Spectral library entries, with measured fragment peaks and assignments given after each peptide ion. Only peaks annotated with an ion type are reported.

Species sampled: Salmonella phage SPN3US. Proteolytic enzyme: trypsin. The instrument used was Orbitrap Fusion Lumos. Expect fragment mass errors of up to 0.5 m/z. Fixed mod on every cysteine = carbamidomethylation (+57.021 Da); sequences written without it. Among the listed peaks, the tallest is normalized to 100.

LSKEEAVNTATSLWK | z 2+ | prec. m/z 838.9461
129.10 100 y1-H2O
147.06 27 y1
159.10 44 Imm-W
173.10 14 a2
201.18 19 b2
329.24 19 b3
333.22 44 y2
440.31 24 b4-H2O
446.33 16 y3
458.29 44 b4
533.33 24 y4
569.30 14 b5-H2O
587.41 20 b5
634.38 24 y5
658.46 15 b6
705.51 16 y6
739.08 50 y13^2+
757.42 17 b7
782.52 24 y14^2+
806.52 20 y7
830.20 30 p-H2O^2+
920.57 36 y8
1019.57 28 y9
1090.62 34 y10
1219.73 20 y11
ID confidence: 99%